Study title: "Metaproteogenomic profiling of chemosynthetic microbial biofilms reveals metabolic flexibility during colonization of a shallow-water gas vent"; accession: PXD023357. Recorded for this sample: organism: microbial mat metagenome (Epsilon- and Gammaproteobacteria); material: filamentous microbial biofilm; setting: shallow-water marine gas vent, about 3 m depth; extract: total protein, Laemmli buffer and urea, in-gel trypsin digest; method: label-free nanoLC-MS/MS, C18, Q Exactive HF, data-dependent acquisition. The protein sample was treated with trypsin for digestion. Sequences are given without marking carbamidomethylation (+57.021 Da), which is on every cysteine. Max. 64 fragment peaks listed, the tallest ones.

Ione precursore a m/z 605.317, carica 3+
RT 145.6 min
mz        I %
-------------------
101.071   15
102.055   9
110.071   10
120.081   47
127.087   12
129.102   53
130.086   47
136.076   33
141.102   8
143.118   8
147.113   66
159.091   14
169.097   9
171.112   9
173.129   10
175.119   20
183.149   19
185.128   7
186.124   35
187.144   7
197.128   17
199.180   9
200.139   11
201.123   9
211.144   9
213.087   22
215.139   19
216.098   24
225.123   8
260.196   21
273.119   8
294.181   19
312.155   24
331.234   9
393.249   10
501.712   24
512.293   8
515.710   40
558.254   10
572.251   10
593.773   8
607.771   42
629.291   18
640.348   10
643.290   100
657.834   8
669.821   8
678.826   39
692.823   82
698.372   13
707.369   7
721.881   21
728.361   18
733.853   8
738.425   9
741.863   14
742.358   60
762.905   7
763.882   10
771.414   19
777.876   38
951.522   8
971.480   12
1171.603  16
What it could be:
1. GSQVYLGSAELAAVVALK with a calcium ion in place of two protons (+37.947 Da) (unlocalised): tentative
Observed mass: 1812.929 Da
Peak identities:
y1: 147.113
y1-H2O: 129.102
y1-NH3: 130.086
immonium Y: 136.076
y2: 260.196
y14(2+): 721.881
y15(2+): 771.414
immonium Q: 101.071
y13(2+): 640.348
y3: 331.234
y9: 951.522
b3: 273.119
y15-NH3(2+): 762.905